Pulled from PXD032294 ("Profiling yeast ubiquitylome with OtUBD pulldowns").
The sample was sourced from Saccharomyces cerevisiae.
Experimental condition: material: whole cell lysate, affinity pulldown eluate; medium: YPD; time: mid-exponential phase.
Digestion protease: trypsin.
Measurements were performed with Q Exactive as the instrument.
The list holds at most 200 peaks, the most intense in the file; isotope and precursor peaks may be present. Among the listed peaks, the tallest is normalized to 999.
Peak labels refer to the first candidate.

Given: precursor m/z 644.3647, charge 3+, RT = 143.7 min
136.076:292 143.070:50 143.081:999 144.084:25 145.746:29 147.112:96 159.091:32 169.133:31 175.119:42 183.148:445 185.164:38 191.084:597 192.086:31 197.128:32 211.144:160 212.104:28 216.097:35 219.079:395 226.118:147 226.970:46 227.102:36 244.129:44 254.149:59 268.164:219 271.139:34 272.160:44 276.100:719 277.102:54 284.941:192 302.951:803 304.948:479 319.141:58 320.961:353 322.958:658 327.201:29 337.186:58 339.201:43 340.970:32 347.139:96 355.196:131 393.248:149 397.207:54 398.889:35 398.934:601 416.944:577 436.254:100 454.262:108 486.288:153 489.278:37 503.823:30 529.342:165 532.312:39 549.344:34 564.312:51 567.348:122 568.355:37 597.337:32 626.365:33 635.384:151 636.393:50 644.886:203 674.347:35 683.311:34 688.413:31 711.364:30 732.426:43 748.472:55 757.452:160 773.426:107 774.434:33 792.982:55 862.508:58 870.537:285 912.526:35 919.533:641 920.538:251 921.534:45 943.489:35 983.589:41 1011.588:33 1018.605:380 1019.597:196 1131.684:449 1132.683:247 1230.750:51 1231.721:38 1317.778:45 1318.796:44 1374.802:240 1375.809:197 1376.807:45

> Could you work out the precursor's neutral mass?
The m/z less the proton mass (1.00728), all multiplied by 3, is 1930.072 Da.

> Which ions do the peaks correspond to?
y1 (147.112), y3 (393.248), y3 2+ (197.128), y4 (635.384), y5 (748.472), y6 (862.508), y7 (919.533), y8 (1018.605), y9 (1131.684), y10 (1230.750), y11 (1317.778), y12 (1374.802), y14 2+ (792.982), b2 (219.079), b3 (276.100), b4 (347.139), b8-H2O (683.311), a2 (191.084), a4 (319.141), internal GAP (226.118), internal GSV (244.129), internal PIG (268.164), internal VGN (271.139), internal GAPI (339.201), internal PIGS (355.196), internal PIGSV (454.262), internal K[GG]FV (489.278), internal PIGSVL (567.348), a2 13C (192.086), b3 13C (277.102), internal PIGSVL 13C (568.355), y7 13C (920.538), y7 13C2 (921.534), y9 13C (1132.683), y12 13C (1375.809), y12 13C2 (1376.807)

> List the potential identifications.
SMGAPIGSVLVGNLK[GG]FVK (confidence 90%)